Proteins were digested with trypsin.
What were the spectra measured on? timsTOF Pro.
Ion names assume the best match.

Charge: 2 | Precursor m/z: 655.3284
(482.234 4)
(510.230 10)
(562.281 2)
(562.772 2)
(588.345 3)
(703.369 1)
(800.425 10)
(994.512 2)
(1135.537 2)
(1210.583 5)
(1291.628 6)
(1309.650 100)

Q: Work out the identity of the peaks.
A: 588.345 is y5; 703.369 is y6 +D; 800.425 is y7 +P; 994.512 is y9 +GH; 562.281 is y10^2+ +E; 1210.583 is y11 +S; 510.230 is b5; 1135.537 is b11; 482.234 is a5; 1309.650 is prec

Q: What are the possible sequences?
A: VSEGHPDKVADR (confidence 0.99)